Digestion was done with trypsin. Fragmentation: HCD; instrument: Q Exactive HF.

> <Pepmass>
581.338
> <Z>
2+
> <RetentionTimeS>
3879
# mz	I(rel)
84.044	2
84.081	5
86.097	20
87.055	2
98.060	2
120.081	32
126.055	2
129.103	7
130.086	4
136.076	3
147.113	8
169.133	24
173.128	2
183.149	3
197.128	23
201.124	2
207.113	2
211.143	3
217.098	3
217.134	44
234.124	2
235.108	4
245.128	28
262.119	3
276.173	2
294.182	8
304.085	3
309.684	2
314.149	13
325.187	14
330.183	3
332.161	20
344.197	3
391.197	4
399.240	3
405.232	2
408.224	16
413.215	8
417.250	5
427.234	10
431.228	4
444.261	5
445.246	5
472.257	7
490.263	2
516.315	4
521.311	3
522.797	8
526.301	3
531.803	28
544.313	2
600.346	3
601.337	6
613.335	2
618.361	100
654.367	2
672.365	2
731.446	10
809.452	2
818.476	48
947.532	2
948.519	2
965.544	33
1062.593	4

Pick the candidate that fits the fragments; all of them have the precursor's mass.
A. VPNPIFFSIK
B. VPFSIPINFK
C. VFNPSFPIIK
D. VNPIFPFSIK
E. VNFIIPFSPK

Chosen: B (VPFSIPINFK).

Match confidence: firm
Labelled peaks: 84.081 is immonium K-17, 86.097 is immonium L/I, 87.055 is immonium N, 120.081 is immonium F, 129.103 is y1-18, 130.086 is y1-17, 147.113 is y1, 169.133 is a2, 173.128 is int. SI-28, 183.149 is int. IP-28, 197.128 is b2, 201.124 is int. SI, 207.113 is int. FS-28, 211.143 is int. IP, 217.098 is int. FS-18, 217.134 is int. PF-28, 234.124 is int. NF-28, 235.108 is int. FS, 245.128 is int. PF, 262.119 is int. NF, 276.173 is y2-18, 294.182 is y2, 309.684 is y5(2+), 314.149 is int. PFS-18, 325.187 is int. PIN, 332.161 is int. PFS, 344.197 is b3, 391.197 is y3-17, 408.224 is y3, 413.215 is b4-18, 431.228 is b4, 445.246 is int. PFSI, 472.257 is int. PINF, 516.315 is a5, 521.311 is y4, 522.797 is y9-18(2+), 526.301 is b5-18, 531.803 is y9(2+), 544.313 is b5, 601.337 is y5-17, 618.361 is y5, 731.446 is y6, 818.476 is y7, 947.532 is y8-18, 948.519 is y8-17, 965.544 is y8, 1062.593 is y9